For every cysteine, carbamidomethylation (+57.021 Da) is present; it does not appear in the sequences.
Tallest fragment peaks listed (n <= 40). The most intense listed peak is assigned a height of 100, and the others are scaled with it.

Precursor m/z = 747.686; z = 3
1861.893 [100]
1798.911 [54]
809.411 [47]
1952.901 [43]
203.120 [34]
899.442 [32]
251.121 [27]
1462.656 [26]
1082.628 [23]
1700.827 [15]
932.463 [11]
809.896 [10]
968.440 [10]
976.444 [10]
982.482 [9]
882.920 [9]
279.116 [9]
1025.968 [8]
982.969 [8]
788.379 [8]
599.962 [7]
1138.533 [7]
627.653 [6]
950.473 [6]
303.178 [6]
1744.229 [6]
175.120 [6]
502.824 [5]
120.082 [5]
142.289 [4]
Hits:
1. FMTPM(ox)SSFNTPRPEELQGR - high, 90%
Mods: oxidation on M5
Formula: C96H149N27O31S2
Matched intensity: 37%
Cleavages seen: 5 of 18
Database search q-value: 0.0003
Source protein: Uncharacterized protein LOC113498898 isoform X1 (LOC113498898, A0A7E5W2X2)
Location: 335-353
Precursor neutral mass: 2240.036 Da
Residues whose order the peaks leave open: F1-M2, S6-G18
Assigned peaks:
| m/z | ion |
|---|---|
| 1861.893 | y16 |
| 809.411 | y14++ |
| 251.121 | a2 |
| 882.920 | y15++ |
| 279.116 | b2 |
| 175.120 | y1 |
| 120.082 | imm F |

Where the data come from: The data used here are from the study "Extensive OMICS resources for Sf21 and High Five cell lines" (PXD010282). The study's record names Spodoptera frugiperda and Trichoplusia ni. Sample conditions: strain: High Five; material: cells; extract: tryptic peptides, high pH reversed-phase prefractionated; method: MaxQuant Andromeda peak list, HCD FTMS. Digestion: trypsin. Note that fragments of known charge are reported as if singly charged.